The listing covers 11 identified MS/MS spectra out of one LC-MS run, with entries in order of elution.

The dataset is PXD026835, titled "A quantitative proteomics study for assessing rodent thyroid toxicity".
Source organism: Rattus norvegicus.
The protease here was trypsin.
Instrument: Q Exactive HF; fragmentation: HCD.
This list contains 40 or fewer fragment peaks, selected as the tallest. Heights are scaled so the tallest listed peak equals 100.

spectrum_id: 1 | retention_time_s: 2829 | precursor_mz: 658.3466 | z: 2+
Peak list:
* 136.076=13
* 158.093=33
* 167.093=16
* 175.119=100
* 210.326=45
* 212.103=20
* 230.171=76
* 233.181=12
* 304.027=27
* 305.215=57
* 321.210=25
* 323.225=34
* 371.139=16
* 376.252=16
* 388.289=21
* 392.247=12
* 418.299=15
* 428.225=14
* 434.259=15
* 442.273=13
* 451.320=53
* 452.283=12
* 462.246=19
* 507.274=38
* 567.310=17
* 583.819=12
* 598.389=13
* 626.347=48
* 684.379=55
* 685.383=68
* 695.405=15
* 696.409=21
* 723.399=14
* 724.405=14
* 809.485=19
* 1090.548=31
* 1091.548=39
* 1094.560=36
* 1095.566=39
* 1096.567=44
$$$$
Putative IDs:
- [+304.2071]-FDGVM[+15.9949]QAAR via the M+1 peak 99%
PTMs: a TMTpro tag on the N-terminus and oxidation on M5
Matched intensity: 35%
Backbone bonds with an ion: 4 of 8
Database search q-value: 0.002
Taxon: Rattus norvegicus
Stretches of unproven order: G3-V4, M5-A8
Marked peaks: 158.093 y1-NH3; 175.119 y1; 305.215 tag ion; 428.225 y4-NH3; 452.283 b1; 567.310 b2; 684.379 y7-CH4SO; 685.383 y7-CH4SO isotope; 695.405 a4; 696.409 a4 isotope; 723.399 b4; 724.405 b4 isotope

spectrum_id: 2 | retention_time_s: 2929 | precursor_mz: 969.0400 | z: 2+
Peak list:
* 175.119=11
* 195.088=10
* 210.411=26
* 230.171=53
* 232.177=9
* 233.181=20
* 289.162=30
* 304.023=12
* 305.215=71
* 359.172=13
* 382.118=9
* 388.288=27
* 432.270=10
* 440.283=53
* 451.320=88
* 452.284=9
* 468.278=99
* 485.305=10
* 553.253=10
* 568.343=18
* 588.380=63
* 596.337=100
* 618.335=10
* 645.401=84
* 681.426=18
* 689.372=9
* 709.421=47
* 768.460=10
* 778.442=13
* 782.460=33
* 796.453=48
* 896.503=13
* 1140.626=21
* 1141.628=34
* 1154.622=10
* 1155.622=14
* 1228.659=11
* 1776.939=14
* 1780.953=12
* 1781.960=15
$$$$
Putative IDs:
- [+304.2071]-YQLSPFNHGHK[+304.2071] via the M+1 peak 99%
PTMs: a TMTpro tag on the N-terminus and a TMTpro tag on K11
Matched intensity: 75%
Backbone bonds with an ion: 9 of 10
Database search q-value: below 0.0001
Stretches of unproven order: P5-F6
Marked peaks: 195.088 HG internal; 305.215 tag ion; 359.172 PFN internal; 440.283 a1; 451.320 y1; 468.278 b1; 553.253 PFNHG internal; 568.343 a2; 588.380 y2; 596.337 b2; 645.401 y3; 681.426 a3; 709.421 b3; 768.460 a4; 778.442 b4-H2O; 782.460 y4; 796.453 b4; 896.503 y5; 1140.626 y7; 1141.628 y7 isotope; 1154.622 b7; 1155.622 b7 isotope

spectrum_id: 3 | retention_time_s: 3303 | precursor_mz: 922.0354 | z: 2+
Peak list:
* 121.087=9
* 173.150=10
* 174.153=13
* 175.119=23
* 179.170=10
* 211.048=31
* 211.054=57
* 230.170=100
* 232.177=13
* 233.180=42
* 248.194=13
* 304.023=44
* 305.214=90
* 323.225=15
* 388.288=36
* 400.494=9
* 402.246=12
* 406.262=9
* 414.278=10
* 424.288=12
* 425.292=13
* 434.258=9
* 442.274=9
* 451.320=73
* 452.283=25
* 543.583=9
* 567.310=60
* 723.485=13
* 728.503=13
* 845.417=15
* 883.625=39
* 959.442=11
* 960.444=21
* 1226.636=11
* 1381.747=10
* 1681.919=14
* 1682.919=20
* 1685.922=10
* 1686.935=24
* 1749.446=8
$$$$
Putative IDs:
- [+304.2071]-FDYNDK[+304.2071]K[+304.2071] via the M+1 peak 95%
PTMs: a TMTpro tag on the N-terminus, a TMTpro tag on K6 and a TMTpro tag on K7
Matched intensity: 34%
Backbone bonds with an ion: 4 of 6
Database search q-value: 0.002
Taxon: Rattus norvegicus
Stretches of unproven order: Y3-D5
Marked peaks: 305.214 tag ion; 424.288 a1; 451.320 y1; 452.283 b1; 567.310 b2; 883.625 y2; 959.442 b5; 960.444 b5 isotope

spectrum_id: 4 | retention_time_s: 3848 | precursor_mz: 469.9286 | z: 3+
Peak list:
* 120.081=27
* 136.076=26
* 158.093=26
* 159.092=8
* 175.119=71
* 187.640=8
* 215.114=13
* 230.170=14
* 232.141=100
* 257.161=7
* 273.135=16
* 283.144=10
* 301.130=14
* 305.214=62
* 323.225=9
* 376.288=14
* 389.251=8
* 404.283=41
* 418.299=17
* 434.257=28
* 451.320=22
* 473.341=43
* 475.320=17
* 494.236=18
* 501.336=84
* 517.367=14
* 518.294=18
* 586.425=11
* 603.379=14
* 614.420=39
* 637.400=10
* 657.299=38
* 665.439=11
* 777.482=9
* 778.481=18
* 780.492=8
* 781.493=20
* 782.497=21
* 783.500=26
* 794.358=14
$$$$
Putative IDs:
- [+304.2071]-PVLHYFDGR 99%
PTMs: a TMTpro tag on the N-terminus
Precursor error: +0.6 ppm
Matched intensity: 62%
Backbone bonds with an ion: 6 of 8
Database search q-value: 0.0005
Stretches of unproven order: P1-V2, F6-D7
Marked peaks: 120.081 F immonium; 136.076 Y immonium; 158.093 y1-NH3; 175.119 y1; 215.114 y2-NH3; 232.141 y2; 273.135 HY-CO internal; 301.130 HY internal; 305.214 tag ion; 473.341 a2; 494.236 y4; 501.336 b2; 586.425 a3; 614.420 b3; 657.299 y5; 794.358 y6

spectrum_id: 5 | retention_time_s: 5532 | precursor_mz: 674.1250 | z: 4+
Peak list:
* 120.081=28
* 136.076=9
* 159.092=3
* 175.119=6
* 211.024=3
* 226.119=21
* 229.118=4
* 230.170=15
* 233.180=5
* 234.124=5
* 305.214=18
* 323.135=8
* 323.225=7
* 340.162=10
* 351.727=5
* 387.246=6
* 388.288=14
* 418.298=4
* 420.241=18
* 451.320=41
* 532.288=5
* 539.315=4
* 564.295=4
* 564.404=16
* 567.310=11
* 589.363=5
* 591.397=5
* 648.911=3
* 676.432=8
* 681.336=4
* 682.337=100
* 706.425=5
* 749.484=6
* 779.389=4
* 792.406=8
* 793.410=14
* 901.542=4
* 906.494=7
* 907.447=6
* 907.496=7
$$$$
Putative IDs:
- [+304.2071]-DFDPQNFLDDK[+304.2071]GQLK[+304.2071] via the M+1 peak 99%
PTMs: a TMTpro tag on the N-terminus, a TMTpro tag on K11 and a TMTpro tag on K15
Matched intensity: 66%
Backbone bonds with an ion: 11 of 14
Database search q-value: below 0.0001
Stretches of unproven order: N6-L8, G12-Q13
Marked peaks: 120.081 F immonium; 226.119 PQ internal; 229.118 LD internal; 305.214 tag ion; 340.162 PQN internal; 420.241 b1; 451.320 y1; 539.315 a2; 564.404 y2; 567.310 b2; 591.397 y5++; 648.911 y6++; 682.337 b3; 706.425 y7++; 749.484 y4; 779.389 b4; 907.447 b5

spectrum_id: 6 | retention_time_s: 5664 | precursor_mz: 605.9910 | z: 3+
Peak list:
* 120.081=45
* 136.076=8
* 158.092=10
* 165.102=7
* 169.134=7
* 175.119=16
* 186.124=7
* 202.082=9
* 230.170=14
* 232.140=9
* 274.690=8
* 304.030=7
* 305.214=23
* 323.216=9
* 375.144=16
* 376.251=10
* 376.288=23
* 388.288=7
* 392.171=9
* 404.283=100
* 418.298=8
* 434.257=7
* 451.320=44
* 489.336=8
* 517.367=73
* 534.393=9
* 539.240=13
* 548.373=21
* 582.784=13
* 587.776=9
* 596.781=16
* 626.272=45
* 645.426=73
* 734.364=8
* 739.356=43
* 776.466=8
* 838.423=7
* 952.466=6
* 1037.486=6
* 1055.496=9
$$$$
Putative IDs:
- [+304.2071]-VIQMSNVLSFC[+57.0215]GR via the M+1 peak 99%
PTMs: a TMTpro tag on the N-terminus and carbamidomethylation on C11
Matched intensity: 68%
Backbone bonds with an ion: 12 of 12
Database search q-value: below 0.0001
Taxon: Rattus norvegicus
Stretches of unproven order: none
Marked peaks: 120.081 F immonium; 158.092 y1-NH3; 175.119 y1; 202.082 SN internal; 232.140 y2; 305.214 tag ion; 375.144 y3-NH3; 376.288 a1; 392.171 y3; 404.283 b1; 517.367 b2; 539.240 y4; 626.272 y5; 645.426 b3; 739.356 y6; 776.466 b4; 838.423 y7; 952.466 y8

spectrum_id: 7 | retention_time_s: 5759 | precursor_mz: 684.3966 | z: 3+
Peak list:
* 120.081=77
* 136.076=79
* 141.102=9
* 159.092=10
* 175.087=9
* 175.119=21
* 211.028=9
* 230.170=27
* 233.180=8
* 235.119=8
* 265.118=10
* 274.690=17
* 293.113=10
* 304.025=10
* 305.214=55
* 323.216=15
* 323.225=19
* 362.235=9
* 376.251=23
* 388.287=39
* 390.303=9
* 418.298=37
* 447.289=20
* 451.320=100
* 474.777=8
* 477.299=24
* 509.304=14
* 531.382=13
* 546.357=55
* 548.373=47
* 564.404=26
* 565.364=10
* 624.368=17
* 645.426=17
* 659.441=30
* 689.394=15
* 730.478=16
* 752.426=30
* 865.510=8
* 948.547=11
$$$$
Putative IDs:
- [+304.2071]-ATFQLTYEEVLK[+304.2071] via the M+1 peak 99%
PTMs: a TMTpro tag on the N-terminus and a TMTpro tag on K12
Matched intensity: 48%
Backbone bonds with an ion: 7 of 11
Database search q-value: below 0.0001
Taxon: Rattus norvegicus
Stretches of unproven order: T6-V10
Marked peaks: 120.081 F immonium; 136.076 Y immonium; 265.118 TY internal; 293.113 YE internal; 305.214 tag ion; 376.251 b1; 451.320 y1; 477.299 b2; 564.404 y2; 624.368 b3; 752.426 b4; 865.510 b5; 948.547 b6-H2O

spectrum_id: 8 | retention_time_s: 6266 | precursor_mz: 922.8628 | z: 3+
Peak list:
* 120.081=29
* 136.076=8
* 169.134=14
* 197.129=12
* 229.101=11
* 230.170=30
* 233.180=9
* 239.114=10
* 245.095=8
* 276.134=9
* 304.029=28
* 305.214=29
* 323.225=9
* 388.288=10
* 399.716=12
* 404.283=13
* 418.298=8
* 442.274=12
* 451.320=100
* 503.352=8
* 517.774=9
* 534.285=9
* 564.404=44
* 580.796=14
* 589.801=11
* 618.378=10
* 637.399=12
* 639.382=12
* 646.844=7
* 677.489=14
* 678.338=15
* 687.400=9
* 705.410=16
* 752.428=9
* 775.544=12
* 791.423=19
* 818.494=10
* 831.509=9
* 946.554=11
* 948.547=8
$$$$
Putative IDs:
- [+304.2071]-HC[+57.0215]LTFASGLAATTTITHLLK[+304.2071] via the M+2 peak 90%
PTMs: a TMTpro tag on the N-terminus, carbamidomethylation on C2 and a TMTpro tag on K20
Matched intensity: 47%
Backbone bonds with an ion: 6 of 19
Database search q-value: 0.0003
Taxon: Rattus norvegicus
Stretches of unproven order: C2-A6, S7-G8, L9-H17
Marked peaks: 120.081 F immonium; 239.114 TH internal; 305.214 tag ion; 399.716 b4-H2O++; 442.274 b1; 451.320 y1; 517.774 b6++; 564.404 y2; 580.796 b8-H2O++; 589.801 b8++; 677.489 y3; 687.400 a3

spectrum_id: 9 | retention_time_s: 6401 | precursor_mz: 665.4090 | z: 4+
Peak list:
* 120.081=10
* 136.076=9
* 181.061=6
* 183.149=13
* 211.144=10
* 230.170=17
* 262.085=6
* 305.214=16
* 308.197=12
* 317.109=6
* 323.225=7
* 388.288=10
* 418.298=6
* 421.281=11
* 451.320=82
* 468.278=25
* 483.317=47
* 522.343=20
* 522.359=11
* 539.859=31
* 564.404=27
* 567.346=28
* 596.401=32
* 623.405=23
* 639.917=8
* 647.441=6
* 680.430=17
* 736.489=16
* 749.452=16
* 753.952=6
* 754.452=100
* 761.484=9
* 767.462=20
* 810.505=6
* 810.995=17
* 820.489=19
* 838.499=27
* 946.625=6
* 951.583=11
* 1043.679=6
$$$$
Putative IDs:
- [+304.2071]-K[+304.2071]LDILSNDLVINM[+15.9949]LK[+304.2071] via the M+1 peak 98%
PTMs: a TMTpro tag on the N-terminus, a TMTpro tag on K1, oxidation on M13 and a TMTpro tag on K15
Matched intensity: 55%
Backbone bonds with an ion: 8 of 14
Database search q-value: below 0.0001
Taxon: Rattus norvegicus
Stretches of unproven order: K1-D3, N7-D8, V10-M13
Marked peaks: 262.085 NM[+15.9949] internal; 305.214 tag ion; 317.109 SND internal; 451.320 y1; 483.317 b3++; 539.859 b4++; 564.404 y2; 567.346 y7-NH3++; 596.401 b5++; 639.917 b6++; 647.441 y3-CH4SO; 754.452 b8++; 761.484 y4-CH4SO; 810.995 b9++

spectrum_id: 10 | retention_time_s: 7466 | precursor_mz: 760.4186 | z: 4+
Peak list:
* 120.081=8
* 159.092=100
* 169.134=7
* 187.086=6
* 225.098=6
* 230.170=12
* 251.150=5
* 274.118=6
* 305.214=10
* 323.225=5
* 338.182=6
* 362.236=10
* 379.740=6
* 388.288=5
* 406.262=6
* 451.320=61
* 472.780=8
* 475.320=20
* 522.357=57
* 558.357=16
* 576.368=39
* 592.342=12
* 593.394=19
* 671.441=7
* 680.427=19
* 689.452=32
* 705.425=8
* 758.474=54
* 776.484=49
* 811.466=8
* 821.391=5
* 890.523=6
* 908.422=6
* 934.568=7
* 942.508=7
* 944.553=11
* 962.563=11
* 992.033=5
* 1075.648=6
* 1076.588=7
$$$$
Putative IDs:
- [+304.2071]-GLTLSWIGDGNNILHSIMMSAAK[+304.2071] via the M+1 peak 99%
PTMs: a TMTpro tag on the N-terminus and a TMTpro tag on K23
Matched intensity: 84%
Backbone bonds with an ion: 14 of 22
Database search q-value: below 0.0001
Taxon: Rattus norvegicus
Stretches of unproven order: G8-S16
Marked peaks: 159.092 W immonium; 225.098 HS internal; 251.150 LH internal; 274.118 SW internal; 305.214 tag ion; 338.182 LHS internal; 362.236 b1; 451.320 y1; 475.320 b2; 522.357 y2; 558.357 b3-H2O; 576.368 b3; 593.394 y3; 671.441 b4-H2O; 680.427 y4; 689.452 b4; 758.474 b5-H2O; 776.484 b5; 811.466 y5; 934.568 a6; 942.508 y6; 944.553 b6-H2O; 962.563 b6; 992.033 b16++; 1075.648 b7

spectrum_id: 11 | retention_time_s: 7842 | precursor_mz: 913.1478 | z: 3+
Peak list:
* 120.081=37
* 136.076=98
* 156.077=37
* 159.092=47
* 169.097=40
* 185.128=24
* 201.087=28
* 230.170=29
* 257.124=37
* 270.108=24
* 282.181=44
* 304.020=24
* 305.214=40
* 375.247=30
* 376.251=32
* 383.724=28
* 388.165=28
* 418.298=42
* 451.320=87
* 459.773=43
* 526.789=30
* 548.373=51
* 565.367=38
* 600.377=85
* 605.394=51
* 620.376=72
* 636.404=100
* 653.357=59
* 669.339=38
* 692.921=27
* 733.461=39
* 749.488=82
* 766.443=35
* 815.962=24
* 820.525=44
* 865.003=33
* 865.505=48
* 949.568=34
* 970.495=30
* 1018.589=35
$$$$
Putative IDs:
- [+304.2071]-LFALAESLGGYESLAELPAIMTH 90%
PTMs: a TMTpro tag on the N-terminus
Precursor error: -5.6 ppm
Matched intensity: 42%
Backbone bonds with an ion: 10 of 22
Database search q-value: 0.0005
Taxon: Rattus norvegicus
Specificity: one end was not made by the enzyme
Stretches of unproven order: S7-L17, P18-I20
Marked peaks: 120.081 F immonium; 136.076 Y immonium; 156.077 y1; 257.124 y2; 282.181 LPA internal; 305.214 tag ion; 388.165 y3; 418.298 b1; 565.367 b2; 636.404 b3; 669.339 y6; 749.488 b4; 820.525 b5; 949.568 b6; 1018.589 b7-H2O